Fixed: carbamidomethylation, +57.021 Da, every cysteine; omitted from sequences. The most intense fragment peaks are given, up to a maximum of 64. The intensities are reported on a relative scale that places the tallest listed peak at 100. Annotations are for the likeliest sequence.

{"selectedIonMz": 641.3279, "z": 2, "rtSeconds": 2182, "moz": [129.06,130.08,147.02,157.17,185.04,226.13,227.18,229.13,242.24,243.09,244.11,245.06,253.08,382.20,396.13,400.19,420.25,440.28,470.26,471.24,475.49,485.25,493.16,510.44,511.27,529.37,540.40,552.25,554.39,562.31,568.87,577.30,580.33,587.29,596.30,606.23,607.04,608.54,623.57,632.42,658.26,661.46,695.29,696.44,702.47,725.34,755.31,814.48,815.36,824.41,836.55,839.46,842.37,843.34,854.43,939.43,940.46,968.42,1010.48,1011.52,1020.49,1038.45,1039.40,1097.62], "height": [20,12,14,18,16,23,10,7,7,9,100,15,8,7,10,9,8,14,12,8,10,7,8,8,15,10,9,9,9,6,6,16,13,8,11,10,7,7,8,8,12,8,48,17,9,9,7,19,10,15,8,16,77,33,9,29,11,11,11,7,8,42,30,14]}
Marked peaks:
m/z 244.11: y2
m/z 842.37: b7
m/z 695.29: b6
m/z 1038.45: b9
m/z 843.34: b7 13C
m/z 1039.40: b9 13C
m/z 939.43: b8
m/z 226.13: y2-18
m/z 129.06: y1-18
m/z 157.17: a2
m/z 696.44: b6 13C
m/z 839.46: y7
m/z 185.04: b2
m/z 824.41: b7-18
m/z 1097.62: y9
m/z 147.02: y1
m/z 440.28: y4
m/z 580.33: b5
m/z 1010.48: a9
m/z 940.46: b8 13C
m/z 968.42: y8
m/z 702.47: y6
m/z 552.25: a5
m/z 587.29: y5
m/z 420.25: y7^2
m/z 1020.49: b9-18
m/z 632.42: parent-18^2
m/z 562.31: b5-18
Ranked matches:
1) ALEEHDFPVPK	firm, 99%
Modified residues: none
Elemental formula: C59H88N14O18
Calculated mass: 1280.6401 Da
Neutral mass: 1280.641 Da
Order not fixed by the main ion series: A1-L2

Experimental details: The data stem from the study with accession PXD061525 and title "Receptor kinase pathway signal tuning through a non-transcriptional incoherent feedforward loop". In terms of species, the sample is from Arabidopsis thaliana. Protein digestion was performed with trypsin. MS used: Orbitrap Fusion. Expect fragment mass errors of up to 0.5 m/z.